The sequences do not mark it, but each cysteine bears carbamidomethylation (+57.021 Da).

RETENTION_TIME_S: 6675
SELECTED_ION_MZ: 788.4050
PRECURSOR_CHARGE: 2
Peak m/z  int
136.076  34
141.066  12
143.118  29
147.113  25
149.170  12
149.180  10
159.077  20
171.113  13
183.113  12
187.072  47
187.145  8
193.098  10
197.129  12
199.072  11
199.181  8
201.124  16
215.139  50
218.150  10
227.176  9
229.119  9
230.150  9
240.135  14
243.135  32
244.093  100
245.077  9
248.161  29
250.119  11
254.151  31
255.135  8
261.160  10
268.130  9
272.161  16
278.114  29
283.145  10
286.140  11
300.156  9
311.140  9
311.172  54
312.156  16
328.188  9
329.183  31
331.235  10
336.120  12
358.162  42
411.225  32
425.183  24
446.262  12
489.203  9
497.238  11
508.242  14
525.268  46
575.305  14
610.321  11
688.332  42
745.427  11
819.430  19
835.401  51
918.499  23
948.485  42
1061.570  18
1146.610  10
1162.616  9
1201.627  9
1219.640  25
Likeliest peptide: ADGLGTLLFYNYTK
Chance of being right: 0.50
Other candidates: ADGIGTLLFYNYTK - 0.50
Observed mass: 1574.795 Da
Peak annotations (first sequence): 136.076 = immonium Y, 143.118 = internal GL-CO, 147.113 = y1, 159.077 = a2, 171.113 = internal GL, 187.072 = b2, 187.145 = internal TL-CO, 197.129 = internal TL-H2O, 199.181 = internal LL-CO, 215.139 = internal TL, 227.176 = internal LL, 230.150 = y2-H2O, 244.093 = b3, 248.161 = y2, 250.119 = internal YN-CO, 254.151 = internal LGT-H2O, 261.160 = internal LF, 272.161 = internal LGT, 278.114 = internal YN, 283.145 = internal FY-CO, 286.140 = internal DGL, 311.140 = internal FY, 329.183 = internal GLGT, 411.225 = y3, 425.183 = internal FYN, 497.238 = b6-H2O, 508.242 = y4-NH3, 525.268 = y4, 610.321 = y10^2, 688.332 = y5, 835.401 = y6, 948.485 = y7, 1061.570 = y8, 1162.616 = y9, 1201.627 = y10-H2O, 1219.640 = y10
Probable co-eluting peptide: LEDANLVMIEDLAK (2+), giving 218.150 = y2, 243.135 = b2, 331.235 = y3, 358.162 = b3, 446.262 = y4, 575.305 = y5, 819.430 = y7, 918.499 = y8

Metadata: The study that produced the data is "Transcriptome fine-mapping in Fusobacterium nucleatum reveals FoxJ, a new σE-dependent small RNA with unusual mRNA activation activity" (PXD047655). Sampled organism(s): Fusobacterium nucleatum subsp. nucleatum ATCC 23726. Sample details: strain: ATCC 23726; material: cells; genome: NZ_CP028109.1. Protease used: trypsin. Instrument and fragmentation method: Orbitrap Fusion, HCD.